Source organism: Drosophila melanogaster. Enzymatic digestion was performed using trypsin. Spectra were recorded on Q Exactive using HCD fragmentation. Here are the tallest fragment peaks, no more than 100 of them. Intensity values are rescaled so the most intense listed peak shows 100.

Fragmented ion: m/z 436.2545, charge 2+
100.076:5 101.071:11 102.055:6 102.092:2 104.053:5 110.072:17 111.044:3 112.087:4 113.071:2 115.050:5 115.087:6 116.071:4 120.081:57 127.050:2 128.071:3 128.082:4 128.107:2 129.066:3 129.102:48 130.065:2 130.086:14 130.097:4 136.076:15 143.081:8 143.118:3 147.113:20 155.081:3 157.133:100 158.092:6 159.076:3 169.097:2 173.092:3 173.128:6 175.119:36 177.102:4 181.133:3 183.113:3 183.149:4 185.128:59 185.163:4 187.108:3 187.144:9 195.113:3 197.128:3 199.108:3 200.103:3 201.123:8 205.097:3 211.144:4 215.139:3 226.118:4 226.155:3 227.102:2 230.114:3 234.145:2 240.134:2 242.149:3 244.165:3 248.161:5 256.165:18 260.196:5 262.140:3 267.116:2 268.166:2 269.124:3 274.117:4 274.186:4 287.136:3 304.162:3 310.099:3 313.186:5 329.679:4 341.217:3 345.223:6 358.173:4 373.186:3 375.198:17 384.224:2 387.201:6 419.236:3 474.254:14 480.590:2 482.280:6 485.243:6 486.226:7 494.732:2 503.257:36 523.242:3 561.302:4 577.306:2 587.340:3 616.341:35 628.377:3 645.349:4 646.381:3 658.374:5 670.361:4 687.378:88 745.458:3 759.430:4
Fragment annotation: y1 175.119, y2 304.162, y3 375.198, y4 503.257, y5 616.341, y6 687.378, b2 185.128, b3 256.165, y1-17 158.092, y2-17 287.136, y3-17 358.173, y4-18 485.243, y4-17 486.226, a2 157.133, int. QA 200.103, int. LQ 242.149, int. ALQ 313.186, int. ALQA 384.224, imm Q 101.071, imm E 102.055, imm R-17 112.087
Proposed sequence: ALALQAER (0.99)
PTMs: none; Monoisotopic mass: 870.4923 Da; Matched intensity: 50%; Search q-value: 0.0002; Protein: Nuclear nucleic acid-binding protein C1D (Rrp47, Q9VXL4); Protein positions: 49-56; Protein's organism: Drosophila melanogaster; Measured neutral mass: 870.494 Da